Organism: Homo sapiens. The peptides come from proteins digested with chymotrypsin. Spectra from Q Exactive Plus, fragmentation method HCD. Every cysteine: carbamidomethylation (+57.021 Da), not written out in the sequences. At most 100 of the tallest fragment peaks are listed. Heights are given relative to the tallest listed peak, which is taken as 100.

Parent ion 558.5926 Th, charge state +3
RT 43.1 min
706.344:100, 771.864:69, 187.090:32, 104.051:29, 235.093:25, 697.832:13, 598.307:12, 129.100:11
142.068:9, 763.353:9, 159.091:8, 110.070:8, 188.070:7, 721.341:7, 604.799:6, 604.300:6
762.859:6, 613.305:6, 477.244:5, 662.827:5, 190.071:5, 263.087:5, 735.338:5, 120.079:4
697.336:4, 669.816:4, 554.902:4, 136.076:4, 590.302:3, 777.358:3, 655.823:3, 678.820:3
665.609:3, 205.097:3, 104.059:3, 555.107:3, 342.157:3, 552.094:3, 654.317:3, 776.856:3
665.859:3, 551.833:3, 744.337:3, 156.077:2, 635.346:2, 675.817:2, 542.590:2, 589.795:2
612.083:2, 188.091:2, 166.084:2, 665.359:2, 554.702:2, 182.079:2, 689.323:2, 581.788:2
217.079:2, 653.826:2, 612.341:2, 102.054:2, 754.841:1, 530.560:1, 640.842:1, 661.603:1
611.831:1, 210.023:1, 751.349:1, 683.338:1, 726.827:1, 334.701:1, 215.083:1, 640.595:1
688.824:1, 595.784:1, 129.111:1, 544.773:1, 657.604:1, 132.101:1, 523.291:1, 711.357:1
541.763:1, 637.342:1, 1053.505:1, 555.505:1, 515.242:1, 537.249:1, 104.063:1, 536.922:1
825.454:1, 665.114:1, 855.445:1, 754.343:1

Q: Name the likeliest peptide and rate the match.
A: MMSELENRRGQHW
Chance of being right: 99%

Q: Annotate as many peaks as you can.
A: {"102.05": "imm(E)", "104.05": "imm(M)", "110.07": "imm(H)", "159.09": "imm(W)", "205.10": "y1", "217.08": "SE internal", "235.09": "a2", "263.09": "b2", "342.16": "y2", "477.24": "y7^2+", "541.76": "y8^2+", "589.80": "y9-NH3^2+", "598.31": "y9^2+", "653.83": "y10-H2O^2+", "654.32": "y10-NH3^2+", "662.83": "y10^2+", "683.34": "y5", "697.34": "y11-H2O^2+", "697.83": "y11-NH3^2+", "706.34": "y11^2+", "726.83": "b12-NH3^2+", "735.34": "b12^2+", "762.86": "y12-H2O^2+", "763.35": "y12-NH3^2+", "771.86": "y12^2+"}